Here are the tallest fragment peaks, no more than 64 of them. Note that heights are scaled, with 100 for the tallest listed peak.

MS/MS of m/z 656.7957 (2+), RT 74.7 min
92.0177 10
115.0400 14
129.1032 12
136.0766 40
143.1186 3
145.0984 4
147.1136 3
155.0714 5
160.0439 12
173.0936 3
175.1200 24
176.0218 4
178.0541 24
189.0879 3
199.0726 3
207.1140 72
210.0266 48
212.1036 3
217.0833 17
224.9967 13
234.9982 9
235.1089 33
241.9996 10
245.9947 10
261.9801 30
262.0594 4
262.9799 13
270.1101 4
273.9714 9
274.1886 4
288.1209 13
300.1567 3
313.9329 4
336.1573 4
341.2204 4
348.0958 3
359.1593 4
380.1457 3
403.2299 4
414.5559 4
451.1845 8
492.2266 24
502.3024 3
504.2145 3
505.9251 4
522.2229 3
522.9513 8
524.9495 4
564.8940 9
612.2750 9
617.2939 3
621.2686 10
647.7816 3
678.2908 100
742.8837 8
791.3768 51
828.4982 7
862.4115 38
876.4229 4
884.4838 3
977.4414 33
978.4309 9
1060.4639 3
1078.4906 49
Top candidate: AYTDALGEGMER (0.99)
Formula: C54H85N15O21S
Theoretical neutral mass: 1311.5765 Da
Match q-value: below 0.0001
Precursor neutral mass: 1311.577 Da
Residues whose order the peaks leave open: A1-Y2, G9-E11
Fragment assignments: 136.0766 imm Y, 175.1200 y1, 189.0879 TD-CO internal, 199.0726 TD-H2O internal, 207.1140 a2, 217.0833 TD internal, 235.1089 b2, 270.1101 TDA-H2O internal, 288.1209 TDA internal, 300.1567 DAL internal, 336.1573 b3, 380.1457 YTD internal, 451.1845 b4, 492.2266 y4, 504.2145 b5-H2O, 522.2229 b5, 612.2750 y11-H2O++, 617.2939 b6-H2O, 621.2686 y5, 678.2908 y6, 791.3768 y7, 862.4115 y8, 977.4414 y9, 1078.4906 y10

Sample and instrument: The digestion used trypsin. Instrument for these spectra: Q Exactive.